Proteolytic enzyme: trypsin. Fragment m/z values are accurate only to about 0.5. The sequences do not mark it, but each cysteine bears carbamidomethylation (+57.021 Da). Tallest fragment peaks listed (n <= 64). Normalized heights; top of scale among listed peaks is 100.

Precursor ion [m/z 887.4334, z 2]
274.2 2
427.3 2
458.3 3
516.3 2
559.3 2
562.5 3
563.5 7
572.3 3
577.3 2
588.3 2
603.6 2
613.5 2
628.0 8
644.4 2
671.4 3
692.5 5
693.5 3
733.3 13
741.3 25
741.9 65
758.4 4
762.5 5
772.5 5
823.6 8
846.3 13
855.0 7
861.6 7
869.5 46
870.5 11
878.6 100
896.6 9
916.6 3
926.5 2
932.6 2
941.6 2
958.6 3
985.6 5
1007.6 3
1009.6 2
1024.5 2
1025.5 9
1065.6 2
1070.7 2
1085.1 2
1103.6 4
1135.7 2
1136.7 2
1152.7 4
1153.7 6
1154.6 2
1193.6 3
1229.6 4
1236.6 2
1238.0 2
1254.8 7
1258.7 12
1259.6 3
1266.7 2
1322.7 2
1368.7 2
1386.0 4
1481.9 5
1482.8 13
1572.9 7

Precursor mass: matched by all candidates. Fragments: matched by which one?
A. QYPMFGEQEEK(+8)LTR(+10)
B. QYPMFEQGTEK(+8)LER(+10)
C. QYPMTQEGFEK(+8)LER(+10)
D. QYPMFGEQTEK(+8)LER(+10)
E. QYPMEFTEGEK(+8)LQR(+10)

Best fit: C

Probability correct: 99%
Peak identities:
- 427.3: y3
- 563.5: y4
- 692.5: y5
- 896.6: y7
- 1025.5: y8
- 1153.7: y9
- 1254.8: y10
- 628.0: y10²⁺
- 1482.8: y12
- 741.9: y12²⁺
- 823.6: y13²⁺
- 1007.6: y8-H2O
- 1135.7: y9-H2O
- 1236.6: y10-H2O
- 1368.7: y11-NH3
- 733.3: y12-H2O²⁺
- 274.2: b2-H2O
- 1065.6: b9-NH3
- 1193.6: b10-H2O
- 1572.9: b13-NH3
- 878.6: p-H2O²⁺
- 1154.6: y9 iso1